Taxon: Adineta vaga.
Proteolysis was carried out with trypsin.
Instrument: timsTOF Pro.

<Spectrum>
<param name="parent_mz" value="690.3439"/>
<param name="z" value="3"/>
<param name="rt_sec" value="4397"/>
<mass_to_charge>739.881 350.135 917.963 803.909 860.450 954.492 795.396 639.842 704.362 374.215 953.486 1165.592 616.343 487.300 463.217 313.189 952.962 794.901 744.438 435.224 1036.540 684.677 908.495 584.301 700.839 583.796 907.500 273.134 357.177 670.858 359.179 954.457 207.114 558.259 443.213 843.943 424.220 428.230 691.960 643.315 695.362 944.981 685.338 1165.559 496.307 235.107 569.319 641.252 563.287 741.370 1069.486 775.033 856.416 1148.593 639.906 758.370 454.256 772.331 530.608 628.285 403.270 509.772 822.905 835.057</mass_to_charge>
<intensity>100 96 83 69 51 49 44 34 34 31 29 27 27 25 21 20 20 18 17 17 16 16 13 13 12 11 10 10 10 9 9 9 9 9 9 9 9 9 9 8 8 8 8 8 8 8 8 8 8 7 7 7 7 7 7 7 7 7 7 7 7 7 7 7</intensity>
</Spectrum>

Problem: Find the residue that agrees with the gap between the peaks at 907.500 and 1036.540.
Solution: They sit 129.040 apart, and that matches glutamate (E) (residue mass 129.043).

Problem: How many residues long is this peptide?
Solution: Length: 18 residues.

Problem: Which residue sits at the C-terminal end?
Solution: Arginine, i.e. R.

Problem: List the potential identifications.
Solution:
* YADLQAEIEEYKELAAGR | 0.99

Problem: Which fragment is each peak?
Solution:
| m/z | ion |
|---|---|
| 739.881 | y13(2+) |
| 350.135 | b3 |
| 917.963 | y16(2+) |
| 803.909 | y14(2+) |
| 860.450 | y15(2+) |
| 795.396 | y14-NH3(2+) |
| 639.842 | y11(2+) |
| 704.362 | y12(2+) |
| 374.215 | y4 |
| 953.486 | y17(2+) |
| 1165.592 | y10 |
| 616.343 | y6 |
| 487.300 | y5 |
| 463.217 | b4 |
| 313.189 | internal LQA |
| 794.901 | y14-H2O(2+) |
| 744.438 | y7 |
| 435.224 | a4 |
| 1036.540 | y9 |
| 684.677 | prec-NH3(3+) |
| 907.500 | y8 |
| 357.177 | internal DLQ |
| 207.114 | a2 |
| 443.213 | internal AEIE |
| 695.362 | y12-H2O(2+) |
| 944.981 | y17-NH3(2+) |
| 235.107 | b2 |
| 454.256 | y8(2+) |
| 509.772 | y9-H2O(2+) |